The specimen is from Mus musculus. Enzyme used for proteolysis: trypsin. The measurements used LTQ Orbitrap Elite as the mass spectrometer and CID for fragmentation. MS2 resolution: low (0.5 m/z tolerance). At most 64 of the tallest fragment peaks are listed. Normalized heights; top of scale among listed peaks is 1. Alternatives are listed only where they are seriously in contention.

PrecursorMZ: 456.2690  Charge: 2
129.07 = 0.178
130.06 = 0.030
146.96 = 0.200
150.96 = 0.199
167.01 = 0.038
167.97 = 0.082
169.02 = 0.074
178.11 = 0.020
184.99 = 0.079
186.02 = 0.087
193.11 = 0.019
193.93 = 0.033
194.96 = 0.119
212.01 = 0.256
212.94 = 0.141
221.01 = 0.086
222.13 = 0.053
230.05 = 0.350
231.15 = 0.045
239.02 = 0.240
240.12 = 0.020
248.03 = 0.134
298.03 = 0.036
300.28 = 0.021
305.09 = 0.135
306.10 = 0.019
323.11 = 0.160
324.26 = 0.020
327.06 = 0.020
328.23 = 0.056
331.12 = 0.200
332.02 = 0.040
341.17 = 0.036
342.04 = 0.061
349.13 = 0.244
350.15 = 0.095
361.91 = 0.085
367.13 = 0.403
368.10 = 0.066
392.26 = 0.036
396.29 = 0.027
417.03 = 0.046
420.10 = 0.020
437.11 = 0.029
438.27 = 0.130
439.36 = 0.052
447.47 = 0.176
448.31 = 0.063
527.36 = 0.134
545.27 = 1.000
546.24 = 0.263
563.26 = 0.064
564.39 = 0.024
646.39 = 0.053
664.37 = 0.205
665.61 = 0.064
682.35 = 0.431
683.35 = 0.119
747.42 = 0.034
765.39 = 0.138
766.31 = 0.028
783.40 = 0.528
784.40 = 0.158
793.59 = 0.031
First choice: KTHPVTTK (99%)
Elemental formula: C40H70N12O12 | Calculated monoisotopic mass: 910.5236 Da | Backbone bonds with an ion: 6 of 7 | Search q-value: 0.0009 | From protein: L-lactate dehydrogenase (Ldhal6b, Q8BVP2) | Taxon: Mus musculus | Measured neutral mass: 910.523 Da
Annotation:
mz,ion
129.07,y1-H2O
146.96,y1
212.01,b2-H2O
230.05,b2
248.03,y2
331.12,y3-H2O
349.13,y3 or b3-H2O
367.13,b3
368.10,b3 13C
392.26,y7(2+)
447.47,prec-H2O(2+)
545.27,y5
563.26,b5
564.39,b5 13C
646.39,b6-H2O
664.37,b6
682.35,y6
683.35,y6 13C
747.42,b7-H2O
765.39,b7
783.40,y7
784.40,y7 13C